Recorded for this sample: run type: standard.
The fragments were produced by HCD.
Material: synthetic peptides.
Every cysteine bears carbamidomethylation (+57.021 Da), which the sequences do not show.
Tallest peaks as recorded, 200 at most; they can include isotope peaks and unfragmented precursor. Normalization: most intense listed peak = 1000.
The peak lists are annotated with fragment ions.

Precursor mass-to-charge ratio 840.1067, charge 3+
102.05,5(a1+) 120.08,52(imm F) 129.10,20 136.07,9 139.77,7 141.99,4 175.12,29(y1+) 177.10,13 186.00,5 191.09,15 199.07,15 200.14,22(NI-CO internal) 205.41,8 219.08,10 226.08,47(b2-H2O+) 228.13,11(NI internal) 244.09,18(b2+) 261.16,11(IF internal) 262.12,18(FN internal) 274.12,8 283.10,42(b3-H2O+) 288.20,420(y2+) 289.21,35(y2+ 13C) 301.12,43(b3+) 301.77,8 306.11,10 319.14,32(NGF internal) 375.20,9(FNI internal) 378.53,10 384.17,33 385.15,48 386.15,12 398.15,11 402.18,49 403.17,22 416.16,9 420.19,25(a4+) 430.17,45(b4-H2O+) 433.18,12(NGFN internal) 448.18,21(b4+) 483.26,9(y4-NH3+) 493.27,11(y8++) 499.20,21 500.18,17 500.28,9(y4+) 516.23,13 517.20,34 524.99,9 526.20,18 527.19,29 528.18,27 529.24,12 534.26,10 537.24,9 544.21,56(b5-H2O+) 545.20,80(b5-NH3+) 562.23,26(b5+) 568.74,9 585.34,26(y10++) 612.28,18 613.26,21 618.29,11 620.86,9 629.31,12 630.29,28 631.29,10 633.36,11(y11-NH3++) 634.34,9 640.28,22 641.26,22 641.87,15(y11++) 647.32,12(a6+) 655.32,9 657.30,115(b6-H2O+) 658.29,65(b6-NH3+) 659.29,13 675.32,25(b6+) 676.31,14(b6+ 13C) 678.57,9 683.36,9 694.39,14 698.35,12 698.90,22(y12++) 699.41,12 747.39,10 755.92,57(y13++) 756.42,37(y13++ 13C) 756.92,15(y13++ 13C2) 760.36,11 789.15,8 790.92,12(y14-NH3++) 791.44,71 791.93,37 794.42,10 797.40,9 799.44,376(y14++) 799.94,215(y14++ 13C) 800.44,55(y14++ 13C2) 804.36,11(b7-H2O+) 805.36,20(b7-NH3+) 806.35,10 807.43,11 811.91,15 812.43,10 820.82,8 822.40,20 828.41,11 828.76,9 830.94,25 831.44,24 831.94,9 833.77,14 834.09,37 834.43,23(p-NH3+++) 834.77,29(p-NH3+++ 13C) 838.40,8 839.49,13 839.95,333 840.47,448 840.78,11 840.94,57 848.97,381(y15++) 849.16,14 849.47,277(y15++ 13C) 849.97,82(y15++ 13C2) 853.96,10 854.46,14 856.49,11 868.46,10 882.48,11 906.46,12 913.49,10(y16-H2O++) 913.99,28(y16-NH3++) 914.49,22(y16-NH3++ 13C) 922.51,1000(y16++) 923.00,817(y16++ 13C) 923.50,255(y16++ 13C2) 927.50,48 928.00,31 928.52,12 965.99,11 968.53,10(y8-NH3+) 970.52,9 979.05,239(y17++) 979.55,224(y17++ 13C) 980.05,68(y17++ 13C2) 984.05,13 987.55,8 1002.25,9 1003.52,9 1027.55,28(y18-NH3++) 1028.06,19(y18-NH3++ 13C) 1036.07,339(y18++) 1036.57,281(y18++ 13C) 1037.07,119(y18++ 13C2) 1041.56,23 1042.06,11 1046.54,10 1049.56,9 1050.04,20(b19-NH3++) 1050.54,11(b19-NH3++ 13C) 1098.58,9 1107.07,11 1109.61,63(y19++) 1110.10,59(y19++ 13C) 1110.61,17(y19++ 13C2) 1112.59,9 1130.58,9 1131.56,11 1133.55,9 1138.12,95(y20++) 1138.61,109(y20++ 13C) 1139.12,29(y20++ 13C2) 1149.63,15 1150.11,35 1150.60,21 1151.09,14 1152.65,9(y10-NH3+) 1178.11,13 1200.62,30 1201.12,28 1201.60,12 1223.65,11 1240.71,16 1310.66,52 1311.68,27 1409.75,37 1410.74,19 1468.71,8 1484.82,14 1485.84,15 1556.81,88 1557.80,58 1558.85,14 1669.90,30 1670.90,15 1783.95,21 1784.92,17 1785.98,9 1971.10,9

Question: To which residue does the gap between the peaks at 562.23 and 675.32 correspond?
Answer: Peak-to-peak difference 113.09; matches leucine or isoleucine (L/I), residue mass 113.08.

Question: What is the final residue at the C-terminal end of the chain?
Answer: Arginine (R).

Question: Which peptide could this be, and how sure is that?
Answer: ENGFNIFVSNNIALERSLPDIR
Match probability: 99%

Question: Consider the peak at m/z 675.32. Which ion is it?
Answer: For m/z 675.32, the assignment is b6+: the first 6 residues (ENGFNI), charge 1+.

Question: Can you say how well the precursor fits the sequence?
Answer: A theoretical m/z of 840.1065 puts the error at +0.3 ppm.

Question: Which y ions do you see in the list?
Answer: y1, y2, y4, y8, y10, y11, y12, y13, y14, y15, y16, y17, y18, y19 and y20.